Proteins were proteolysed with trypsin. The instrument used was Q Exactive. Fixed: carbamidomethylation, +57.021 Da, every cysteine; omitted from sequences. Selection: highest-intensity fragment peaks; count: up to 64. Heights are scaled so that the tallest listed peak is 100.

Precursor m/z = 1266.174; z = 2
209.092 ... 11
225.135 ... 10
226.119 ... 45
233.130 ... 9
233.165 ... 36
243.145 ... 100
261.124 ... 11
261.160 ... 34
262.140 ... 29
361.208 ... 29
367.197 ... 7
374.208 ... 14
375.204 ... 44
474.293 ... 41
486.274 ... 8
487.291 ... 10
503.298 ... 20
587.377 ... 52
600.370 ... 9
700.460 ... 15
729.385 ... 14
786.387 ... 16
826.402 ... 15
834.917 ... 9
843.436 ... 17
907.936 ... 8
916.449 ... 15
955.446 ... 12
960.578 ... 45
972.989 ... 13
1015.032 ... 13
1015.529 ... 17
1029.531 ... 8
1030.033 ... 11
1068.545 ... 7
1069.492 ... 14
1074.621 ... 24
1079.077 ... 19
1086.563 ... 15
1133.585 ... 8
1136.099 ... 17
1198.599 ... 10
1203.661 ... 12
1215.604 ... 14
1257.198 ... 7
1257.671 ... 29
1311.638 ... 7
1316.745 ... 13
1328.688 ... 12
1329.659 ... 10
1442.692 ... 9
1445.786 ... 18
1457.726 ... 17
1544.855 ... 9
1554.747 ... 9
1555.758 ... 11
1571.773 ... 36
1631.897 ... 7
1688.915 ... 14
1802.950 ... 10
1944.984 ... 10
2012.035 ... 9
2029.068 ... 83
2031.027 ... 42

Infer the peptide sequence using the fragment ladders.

With m/z 1266.174 and charge 2+, the precursor has a neutral mass of 2530.333 Da.

y ions in order from the C-terminus, measured from water plus a proton (19.018):
y2 262.140: +243.122 = a gap consistent with D + K, or R + S
y3 361.208: +99.068 = V
y4 474.293: +113.085 = L/I
y5 587.377: +113.084 = L/I
y6 700.460: +113.083 = L/I
y8 960.578: +260.118 = a gap consistent with L/I + M(+15.99), or P + Y
y9 1074.621: +114.043 = N
y10 1203.661: +129.040 = E
y11 1316.745: +113.084 = L/I
y12 1445.786: +129.041 = E
y13 1544.855: +99.069 = V
y14 1631.897: +87.042 = S
y15 1688.915: +57.018 = G
y16 1802.950: +114.035 = N
From the last y ion up to MH+: 728.39 = a gap of unknown composition

The b series goes from the N-terminus, and its starting value is a proton (1.007):
b2 261.160: +260.153 = a gap consistent with F + L/I
b3 375.204: +114.044 = N
b4 503.298: +128.094 = K
b 843.436: +340.138 = a gap of unknown composition
b 1086.563: +243.127 = a gap consistent with D + K, or R + S
b 1215.604: +129.041 = E
b 1328.688: +113.084 = L/I
b 1457.726: +129.038 = E
b 1571.773: +114.047 = N
b 1944.984: +373.211 = a gap of unknown composition

Between the cleavages of b 503.298 and y 1802.950, by the precursor mass: 226.10 = a gap consistent with E + P

The steps fix (260.153 Da)NK(226.10 Da)NGSVELEN(260.118 Da)LLLV(243.122 Da), where a mass stands for residues that they leave open. Each L may be isoleucine.

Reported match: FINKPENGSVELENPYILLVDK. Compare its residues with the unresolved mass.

The gap of 260.153 is FI, calculated 260.152.
The gap of 226.10 is PE, calculated 226.095.
The gap of 260.118 is PY, calculated 260.116.
The gap of 243.122 is DK, calculated 243.122.
The whole peptide comes to 2530.332 Da, against 2530.333 measured.

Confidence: 99%
Peak assignments: 262.140 = y2, 361.208 = y3, 474.293 = y4, 587.377 = y5, 700.460 = y6, 960.578 = y8, 1074.621 = y9, 1203.661 = y10, 1316.745 = y11, 1445.786 = y12, 1544.855 = y13, 1631.897 = y14, 1688.915 = y15, 1802.950 = y16, 2029.068 = y18, 1015.032 = y18²⁺, 1079.077 = y19²⁺, 1136.099 = y20²⁺, 261.160 = b2, 375.204 = b3, 503.298 = b4, 843.436 = b7, 1086.563 = b10, 1215.604 = b11, 1328.688 = b12, 1457.726 = b13, 1571.773 = b14, 786.387 = b14²⁺, 834.917 = b15²⁺, 916.449 = b16²⁺, 1944.984 = b17, 972.989 = b17²⁺, 1029.531 = b18²⁺, 2012.035 = y18-NH3, 486.274 = b4-NH3, 826.402 = b7-NH3, 1068.545 = b10-H2O, 1554.747 = b14-NH3, 907.936 = b16-NH3²⁺, 233.165 = a2, 1257.671 = parent-NH3²⁺, 233.130 = int PY-CO, 243.145 = int NK, 261.124 = int PY, 374.208 = int PYI, 487.291 = int PYIL, 600.370 = int PYILL, 1015.529 = y18²⁺ iso1, 1030.033 = b18²⁺ iso1, 1555.758 = b14-NH3 iso1